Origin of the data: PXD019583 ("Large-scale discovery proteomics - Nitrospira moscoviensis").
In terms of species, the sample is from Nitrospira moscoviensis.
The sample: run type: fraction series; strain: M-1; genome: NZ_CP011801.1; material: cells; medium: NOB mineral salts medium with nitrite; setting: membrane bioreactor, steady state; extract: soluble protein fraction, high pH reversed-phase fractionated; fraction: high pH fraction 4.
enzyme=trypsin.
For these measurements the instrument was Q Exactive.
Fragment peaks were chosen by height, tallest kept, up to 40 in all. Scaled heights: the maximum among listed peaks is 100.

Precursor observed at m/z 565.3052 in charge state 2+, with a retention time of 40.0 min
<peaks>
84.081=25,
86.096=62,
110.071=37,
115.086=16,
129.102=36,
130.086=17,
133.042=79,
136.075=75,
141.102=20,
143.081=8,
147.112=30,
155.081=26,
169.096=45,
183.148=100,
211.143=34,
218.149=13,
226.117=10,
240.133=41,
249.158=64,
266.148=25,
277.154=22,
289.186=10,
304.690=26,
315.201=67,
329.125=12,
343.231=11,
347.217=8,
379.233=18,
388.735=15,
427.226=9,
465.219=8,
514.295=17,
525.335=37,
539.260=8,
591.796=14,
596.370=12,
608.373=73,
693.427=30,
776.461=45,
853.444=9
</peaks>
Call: YLC[Carbamidomethyl]PAPLPAK, 0.99
Elemental formula: C53H84N12O13S; Calculated monoisotopic mass: 1128.6002 Da; Precursor mass error: -3.8 ppm; Matched intensity: 53%; Bonds covered: 7 of 9; Protein match: D-alanine--D-alanine ligase (ddlB, A0A0K2G7W2); Residues: 232-241; Taxon: Nitrospira moscoviensis; Measured neutral mass: 1128.596 Da; Order not shown by the fragments: Y1-L2, P6-L7
What each peak is: 84.08 is imm(K-17) | 86.10 is imm(L/I) | 129.10 is y1-18 | 130.09 is y1-17 | 133.04 is imm(C(cam)) | 136.08 is imm(Y) | 147.11 is y1 | 218.15 is y2 | 249.16 is a2 | 266.15 is internal-PAP | 277.15 is b2 | 315.20 is y3 | 329.13 is internal-C[Carbamidomethyl]PA | 347.22 is y7^2 | 379.23 is internal-PAPL | 427.23 is y8^2 | 525.34 is y5 | 596.37 is y6 | 693.43 is y7 | 853.44 is y8